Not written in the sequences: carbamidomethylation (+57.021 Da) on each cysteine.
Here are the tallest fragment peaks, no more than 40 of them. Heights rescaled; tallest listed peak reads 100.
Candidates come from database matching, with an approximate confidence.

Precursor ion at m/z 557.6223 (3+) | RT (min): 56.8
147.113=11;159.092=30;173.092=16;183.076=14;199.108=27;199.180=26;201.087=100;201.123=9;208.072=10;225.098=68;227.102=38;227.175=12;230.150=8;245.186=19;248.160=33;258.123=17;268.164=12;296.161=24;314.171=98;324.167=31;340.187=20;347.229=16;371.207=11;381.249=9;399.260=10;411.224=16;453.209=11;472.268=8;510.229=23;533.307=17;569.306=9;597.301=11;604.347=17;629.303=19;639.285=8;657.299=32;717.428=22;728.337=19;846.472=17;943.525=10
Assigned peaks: 147.113 = y1, 248.160 = y2, 347.229 = y3, 533.307 = y4, 604.347 = y5, 717.428 = y6, 846.472 = y7, 943.525 = y8, 472.268 = y8++, 225.098 = b2, 324.167 = b3, 453.209 = b4, 510.229 = b5, 657.299 = b6, 728.337 = b7, 230.150 = y2-H2O, 639.285 = b6-H2O, 629.303 = a6, 199.108 = PE-CO internal, 201.123 = VT internal, 227.102 = PE internal, 258.123 = AW internal, 296.161 = ELA-H2O internal, 314.171 = ELA internal, 340.187 = PEL internal, 371.207 = LAW internal, 411.224 = APEL internal, 597.301 = PELAW internal, 159.092 = immonium W
Sequence: SHVEGFAPELAWVTK (confidence 99%)
Bonds covered: 13 of 14
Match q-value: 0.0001

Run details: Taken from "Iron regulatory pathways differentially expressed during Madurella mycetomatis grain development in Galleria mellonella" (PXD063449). The sample is from Madurella mycetomatis. Sample conditions: strain: MM55; material: mycelia; treatment: iron limitation; time: 7 days; medium: iron-deplete yeast nitrogen base with glucose and glutamine, pH 6.5; extract: SDS lysate, FASP tryptic digest. Protein digestion was performed with trypsin. The mass spectrometer used was Q Exactive, with HCD as the fragmentation method.